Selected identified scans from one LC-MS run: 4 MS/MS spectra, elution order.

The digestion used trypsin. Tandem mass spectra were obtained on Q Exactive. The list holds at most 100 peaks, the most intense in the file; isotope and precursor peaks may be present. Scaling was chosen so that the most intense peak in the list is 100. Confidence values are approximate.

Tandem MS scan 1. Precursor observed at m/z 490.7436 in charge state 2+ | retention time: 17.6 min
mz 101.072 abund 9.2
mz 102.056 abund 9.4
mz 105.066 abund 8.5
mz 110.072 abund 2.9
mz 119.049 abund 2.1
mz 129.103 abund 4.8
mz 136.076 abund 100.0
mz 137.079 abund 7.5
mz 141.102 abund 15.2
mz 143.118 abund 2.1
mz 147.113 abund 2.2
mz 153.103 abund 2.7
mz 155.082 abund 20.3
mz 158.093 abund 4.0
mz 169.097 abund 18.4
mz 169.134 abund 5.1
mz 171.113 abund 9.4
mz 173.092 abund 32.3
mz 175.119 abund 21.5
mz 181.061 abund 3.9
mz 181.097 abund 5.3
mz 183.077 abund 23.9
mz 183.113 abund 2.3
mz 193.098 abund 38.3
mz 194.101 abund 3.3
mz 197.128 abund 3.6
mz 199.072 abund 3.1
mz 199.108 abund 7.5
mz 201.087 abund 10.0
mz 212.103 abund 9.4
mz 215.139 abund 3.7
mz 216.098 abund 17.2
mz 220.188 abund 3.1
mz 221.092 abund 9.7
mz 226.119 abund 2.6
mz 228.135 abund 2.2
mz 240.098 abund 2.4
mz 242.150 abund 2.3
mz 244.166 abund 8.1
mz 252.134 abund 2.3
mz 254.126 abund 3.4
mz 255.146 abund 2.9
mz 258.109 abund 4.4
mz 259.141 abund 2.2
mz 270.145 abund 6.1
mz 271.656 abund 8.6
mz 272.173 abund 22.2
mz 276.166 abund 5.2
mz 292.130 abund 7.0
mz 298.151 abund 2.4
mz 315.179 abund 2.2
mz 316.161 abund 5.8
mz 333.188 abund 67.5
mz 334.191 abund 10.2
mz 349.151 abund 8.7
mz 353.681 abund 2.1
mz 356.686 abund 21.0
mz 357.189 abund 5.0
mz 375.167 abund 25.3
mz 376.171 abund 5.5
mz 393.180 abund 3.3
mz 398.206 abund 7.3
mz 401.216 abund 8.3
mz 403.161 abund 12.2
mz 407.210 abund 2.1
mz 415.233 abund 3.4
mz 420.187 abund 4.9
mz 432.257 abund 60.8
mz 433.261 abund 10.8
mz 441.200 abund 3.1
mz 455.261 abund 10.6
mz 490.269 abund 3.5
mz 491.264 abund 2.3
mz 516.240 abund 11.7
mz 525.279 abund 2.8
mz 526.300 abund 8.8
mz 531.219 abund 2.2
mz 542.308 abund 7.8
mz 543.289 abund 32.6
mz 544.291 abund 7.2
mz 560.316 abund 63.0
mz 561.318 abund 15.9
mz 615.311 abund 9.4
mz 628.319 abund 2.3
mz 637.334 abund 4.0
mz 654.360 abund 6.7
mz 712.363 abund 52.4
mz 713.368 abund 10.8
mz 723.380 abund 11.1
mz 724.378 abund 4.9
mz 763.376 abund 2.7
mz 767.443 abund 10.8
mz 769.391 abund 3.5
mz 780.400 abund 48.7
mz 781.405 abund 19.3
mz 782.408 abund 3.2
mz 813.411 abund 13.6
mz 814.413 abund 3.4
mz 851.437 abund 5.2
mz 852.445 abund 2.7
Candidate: EAGYQVGTR (0.99)
Theoretical neutral mass: 979.4723 Da; Intensity explained: 62%
Matched peaks: [(175.119, "y1"), (276.166, "y2"), (333.188, "y3"), (432.257, "y4"), (560.316, "y5"), (723.380, "y6"), (780.400, "y7"), (851.437, "y8"), (201.087, "b2"), (258.109, "b3"), (158.093, "y1-NH3"), (259.141, "y2-NH3"), (315.179, "y3-H2O"), (316.161, "y3-NH3"), (415.233, "y4-NH3"), (542.308, "y5-H2O"), (543.289, "y5-NH3"), (271.656, "y5-H2O 2+"), (353.681, "y6-NH3 2+"), (763.376, "y7-NH3"), (183.077, "b2-H2O"), (240.098, "b3-H2O"), (403.161, "b4-H2O"), (531.219, "b5-H2O"), (102.056, "a1"), (173.092, "a2"), (193.098, "int. GY-CO"), (221.092, "int. GY"), (228.135, "int. QV"), (292.130, "int. YQ"), (349.151, "int. GYQ"), (420.187, "int. AGYQ"), (101.072, "imm(Q)"), (136.076, "imm(Y)"), (137.079, "imm(Y) isotope"), (194.101, "int. GY-CO isotope"), (334.191, "y3 isotope"), (433.261, "y4 isotope"), (544.291, "y5-NH3 isotope"), (561.318, "y5 isotope"), (724.378, "y6 isotope"), (781.405, "y7 isotope"), (782.408, "y7 2nd isotope"), (852.445, "y8 isotope")]

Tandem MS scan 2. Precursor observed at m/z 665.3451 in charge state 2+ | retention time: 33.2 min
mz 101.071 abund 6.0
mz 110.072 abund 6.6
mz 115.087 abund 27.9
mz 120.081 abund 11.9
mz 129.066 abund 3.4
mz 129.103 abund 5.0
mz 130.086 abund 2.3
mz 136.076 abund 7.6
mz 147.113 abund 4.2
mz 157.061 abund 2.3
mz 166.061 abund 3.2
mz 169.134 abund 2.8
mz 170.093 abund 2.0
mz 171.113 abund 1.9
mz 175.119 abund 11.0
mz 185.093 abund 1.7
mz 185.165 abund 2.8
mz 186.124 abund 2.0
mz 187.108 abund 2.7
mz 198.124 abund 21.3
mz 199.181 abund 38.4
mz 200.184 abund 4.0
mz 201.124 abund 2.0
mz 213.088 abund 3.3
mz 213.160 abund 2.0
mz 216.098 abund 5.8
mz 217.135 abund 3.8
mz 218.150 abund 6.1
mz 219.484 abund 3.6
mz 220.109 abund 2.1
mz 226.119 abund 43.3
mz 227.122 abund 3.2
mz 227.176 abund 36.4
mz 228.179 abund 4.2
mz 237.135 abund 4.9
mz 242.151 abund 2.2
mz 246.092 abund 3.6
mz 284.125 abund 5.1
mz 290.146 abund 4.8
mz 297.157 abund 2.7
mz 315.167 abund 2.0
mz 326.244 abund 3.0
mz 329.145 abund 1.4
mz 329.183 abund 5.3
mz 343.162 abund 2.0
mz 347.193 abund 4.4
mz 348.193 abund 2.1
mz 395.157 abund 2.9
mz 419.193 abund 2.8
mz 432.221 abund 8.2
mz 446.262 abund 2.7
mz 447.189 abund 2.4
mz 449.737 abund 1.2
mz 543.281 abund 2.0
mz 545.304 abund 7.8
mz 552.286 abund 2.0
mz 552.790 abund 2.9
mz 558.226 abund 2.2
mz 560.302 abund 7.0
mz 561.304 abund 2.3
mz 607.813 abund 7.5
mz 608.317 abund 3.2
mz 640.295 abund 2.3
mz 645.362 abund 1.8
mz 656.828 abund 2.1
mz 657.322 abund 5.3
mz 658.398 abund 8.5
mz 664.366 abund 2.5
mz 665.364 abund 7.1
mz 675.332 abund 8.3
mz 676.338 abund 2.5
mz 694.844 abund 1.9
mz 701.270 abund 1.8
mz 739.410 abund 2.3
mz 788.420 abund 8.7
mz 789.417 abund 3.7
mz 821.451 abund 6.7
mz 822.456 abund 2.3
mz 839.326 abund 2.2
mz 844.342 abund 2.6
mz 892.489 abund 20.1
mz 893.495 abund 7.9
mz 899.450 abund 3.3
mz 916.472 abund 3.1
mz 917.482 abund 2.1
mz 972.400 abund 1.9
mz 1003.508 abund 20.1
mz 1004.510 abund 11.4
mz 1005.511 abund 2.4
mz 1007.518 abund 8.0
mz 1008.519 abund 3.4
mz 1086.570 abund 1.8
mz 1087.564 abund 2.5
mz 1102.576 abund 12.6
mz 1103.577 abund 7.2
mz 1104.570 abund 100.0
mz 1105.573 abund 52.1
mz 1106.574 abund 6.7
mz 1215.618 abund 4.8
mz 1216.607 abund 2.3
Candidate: PQPDAYLLGAER (0.99)
Theoretical neutral mass: 1328.6725 Da; Intensity explained: 60%
Matched peaks: [(175.119, "y1"), (432.221, "y4"), (545.304, "y5"), (821.451, "y7"), (892.489, "y8"), (1007.518, "y9"), (1104.570, "y10"), (552.790, "y10 2+"), (226.119, "b2"), (1086.570, "y10-H2O"), (607.813, "y11-H2O 2+"), (198.124, "a2"), (656.828, "p-NH3 2+"), (129.066, "int. GA"), (171.113, "int. LG"), (185.093, "int. PD-CO"), (199.181, "int. LL-CO"), (213.088, "int. PD"), (227.176, "int. LL"), (242.151, "int. LGA"), (284.125, "int. PDA"), (348.193, "int. AYL"), (447.189, "int. PDAY"), (101.071, "imm(Q)"), (136.076, "imm(Y)"), (200.184, "int. LL-CO isotope"), (227.122, "b2 isotope"), (228.179, "int. LL isotope"), (608.317, "y11-H2O 2+ isotope"), (822.456, "y7 isotope"), (893.495, "y8 isotope"), (1008.519, "y9 isotope"), (1087.564, "y10-H2O isotope"), (1105.573, "y10 isotope"), (1106.574, "y10 2nd isotope")]

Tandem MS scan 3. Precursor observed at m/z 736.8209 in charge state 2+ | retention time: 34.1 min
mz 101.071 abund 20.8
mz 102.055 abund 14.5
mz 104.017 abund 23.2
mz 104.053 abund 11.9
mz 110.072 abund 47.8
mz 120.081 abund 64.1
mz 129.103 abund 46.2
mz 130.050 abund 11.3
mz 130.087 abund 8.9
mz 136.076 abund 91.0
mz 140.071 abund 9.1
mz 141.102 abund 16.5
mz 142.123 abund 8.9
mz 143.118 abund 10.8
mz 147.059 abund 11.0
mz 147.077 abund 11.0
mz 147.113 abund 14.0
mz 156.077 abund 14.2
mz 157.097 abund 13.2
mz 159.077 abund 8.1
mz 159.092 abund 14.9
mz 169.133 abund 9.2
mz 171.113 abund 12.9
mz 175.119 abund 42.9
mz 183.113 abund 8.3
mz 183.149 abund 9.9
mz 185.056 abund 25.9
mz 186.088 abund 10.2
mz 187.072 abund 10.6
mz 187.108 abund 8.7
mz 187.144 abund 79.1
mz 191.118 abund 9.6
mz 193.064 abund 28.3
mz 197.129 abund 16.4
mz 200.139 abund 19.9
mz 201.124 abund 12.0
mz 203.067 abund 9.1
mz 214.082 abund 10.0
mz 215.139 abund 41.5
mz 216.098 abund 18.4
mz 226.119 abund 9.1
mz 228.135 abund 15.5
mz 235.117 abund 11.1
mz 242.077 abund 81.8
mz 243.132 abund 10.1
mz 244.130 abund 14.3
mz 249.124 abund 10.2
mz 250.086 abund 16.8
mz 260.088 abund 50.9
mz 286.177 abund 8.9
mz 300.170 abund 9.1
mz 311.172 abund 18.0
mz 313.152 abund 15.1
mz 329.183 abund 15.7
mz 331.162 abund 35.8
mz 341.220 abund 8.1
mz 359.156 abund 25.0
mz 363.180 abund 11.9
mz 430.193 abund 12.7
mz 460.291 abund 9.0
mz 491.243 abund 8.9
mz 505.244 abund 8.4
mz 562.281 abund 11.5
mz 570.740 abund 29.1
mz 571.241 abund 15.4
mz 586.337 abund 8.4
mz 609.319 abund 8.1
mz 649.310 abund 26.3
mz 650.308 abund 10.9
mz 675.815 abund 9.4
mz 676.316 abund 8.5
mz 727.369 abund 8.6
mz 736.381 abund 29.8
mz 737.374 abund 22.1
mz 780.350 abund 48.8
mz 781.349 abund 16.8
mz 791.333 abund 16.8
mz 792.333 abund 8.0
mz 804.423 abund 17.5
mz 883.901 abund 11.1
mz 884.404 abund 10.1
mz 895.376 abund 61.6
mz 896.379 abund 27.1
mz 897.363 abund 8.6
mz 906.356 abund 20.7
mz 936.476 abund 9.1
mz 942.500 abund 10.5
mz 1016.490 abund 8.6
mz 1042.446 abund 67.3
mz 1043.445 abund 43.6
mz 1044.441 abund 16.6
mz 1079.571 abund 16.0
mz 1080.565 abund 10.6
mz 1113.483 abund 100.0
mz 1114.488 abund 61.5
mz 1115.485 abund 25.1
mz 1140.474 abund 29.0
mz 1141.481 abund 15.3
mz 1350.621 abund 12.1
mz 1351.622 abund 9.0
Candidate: DSGVAFDMSAQGMR as its M+1 isotope (0.99)
Theoretical neutral mass: 1470.6231 Da; Intensity explained: 45%
Matched peaks: [(175.119, "y1"), (363.180, "y3"), (491.243, "y4"), (562.281, "y5"), (649.310, "y6"), (780.350, "y7"), (895.376, "y8"), (1042.446, "y9"), (1113.483, "y10"), (203.067, "b2"), (260.088, "b3"), (359.156, "b4"), (430.193, "b5"), (185.056, "b2-H2O"), (242.077, "b3-H2O"), (331.162, "a4"), (226.119, "int. SGV-H2O"), (228.135, "int. GVA"), (244.130, "int. SGV"), (101.071, "imm(Q)"), (104.053, "imm(M)"), (120.081, "imm(F)"), (650.308, "y6 isotope"), (781.349, "y7 isotope"), (896.379, "y8 isotope"), (1043.445, "y9 isotope"), (1044.441, "y9 2nd isotope"), (1114.488, "y10 isotope"), (1115.485, "y10 2nd isotope")]

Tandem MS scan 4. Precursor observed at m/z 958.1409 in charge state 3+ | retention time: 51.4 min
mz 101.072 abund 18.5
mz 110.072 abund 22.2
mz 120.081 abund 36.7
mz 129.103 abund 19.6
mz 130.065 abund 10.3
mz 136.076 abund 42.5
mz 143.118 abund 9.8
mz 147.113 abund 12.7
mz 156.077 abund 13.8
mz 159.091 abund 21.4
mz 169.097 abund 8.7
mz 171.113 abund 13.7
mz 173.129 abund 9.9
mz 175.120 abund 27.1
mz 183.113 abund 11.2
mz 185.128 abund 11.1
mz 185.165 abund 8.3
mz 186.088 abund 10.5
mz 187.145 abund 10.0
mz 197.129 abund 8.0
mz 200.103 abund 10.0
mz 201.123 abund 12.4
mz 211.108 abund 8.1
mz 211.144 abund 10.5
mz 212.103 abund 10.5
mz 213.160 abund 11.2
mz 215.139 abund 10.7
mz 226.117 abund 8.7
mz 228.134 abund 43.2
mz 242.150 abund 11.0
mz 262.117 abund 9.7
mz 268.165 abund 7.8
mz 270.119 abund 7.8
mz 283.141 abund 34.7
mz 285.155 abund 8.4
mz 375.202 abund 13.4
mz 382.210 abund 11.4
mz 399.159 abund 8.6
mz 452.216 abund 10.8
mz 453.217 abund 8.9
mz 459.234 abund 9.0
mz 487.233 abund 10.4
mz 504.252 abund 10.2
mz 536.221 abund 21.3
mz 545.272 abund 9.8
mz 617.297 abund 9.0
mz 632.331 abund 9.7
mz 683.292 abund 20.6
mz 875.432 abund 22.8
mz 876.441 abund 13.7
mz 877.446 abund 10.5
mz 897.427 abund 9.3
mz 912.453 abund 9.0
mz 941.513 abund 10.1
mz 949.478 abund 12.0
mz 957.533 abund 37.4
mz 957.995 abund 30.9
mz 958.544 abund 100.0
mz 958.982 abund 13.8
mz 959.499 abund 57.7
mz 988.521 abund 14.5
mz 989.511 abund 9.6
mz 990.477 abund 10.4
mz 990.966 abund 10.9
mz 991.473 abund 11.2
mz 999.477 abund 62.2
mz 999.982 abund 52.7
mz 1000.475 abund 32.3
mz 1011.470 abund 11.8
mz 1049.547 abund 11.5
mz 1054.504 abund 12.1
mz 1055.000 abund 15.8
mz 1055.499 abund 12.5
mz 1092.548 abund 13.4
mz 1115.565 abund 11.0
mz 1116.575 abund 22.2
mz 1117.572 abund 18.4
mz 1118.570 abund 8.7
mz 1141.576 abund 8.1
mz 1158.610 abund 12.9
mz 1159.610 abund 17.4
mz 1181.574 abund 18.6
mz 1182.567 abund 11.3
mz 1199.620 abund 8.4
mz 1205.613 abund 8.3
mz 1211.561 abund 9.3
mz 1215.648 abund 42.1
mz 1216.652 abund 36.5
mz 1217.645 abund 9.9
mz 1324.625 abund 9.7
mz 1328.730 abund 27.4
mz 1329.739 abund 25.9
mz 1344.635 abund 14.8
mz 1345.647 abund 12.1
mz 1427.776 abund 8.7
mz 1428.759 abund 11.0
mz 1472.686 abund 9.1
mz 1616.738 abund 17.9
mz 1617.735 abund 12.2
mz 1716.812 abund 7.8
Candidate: INFTSLAQPGQVGSGAYGLNTLFHEGGH (0.99)
Theoretical neutral mass: 2871.3940 Da; Intensity explained: 39%
Matched peaks: [(156.077, "y1"), (270.119, "y3"), (399.159, "y4"), (536.221, "y5"), (683.292, "y6"), (897.427, "y8"), (1011.470, "y9"), (1181.574, "y11"), (1344.635, "y12"), (1472.686, "y14"), (1616.738, "y16"), (999.477, "y20 2+"), (228.134, "b2"), (375.202, "b3"), (990.477, "y20-H2O 2+"), (990.966, "y20-NH3 2+"), (1054.504, "y21-H2O 2+"), (211.108, "b2-NH3"), (545.272, "b5-H2O"), (283.141, "int. QPG"), (285.155, "int. GQV"), (382.210, "int. PGQV"), (101.072, "imm(Q)"), (110.072, "imm(H)"), (120.081, "imm(F)"), (136.076, "imm(Y)"), (991.473, "y20-NH3 2+ isotope"), (999.982, "y20 2+ isotope"), (1000.475, "y20 2+ 2nd isotope"), (1055.000, "y21-H2O 2+ isotope"), (1055.499, "y21-H2O 2+ 2nd isotope"), (1182.567, "y11 isotope"), (1345.647, "y12 isotope"), (1617.735, "y16 isotope")]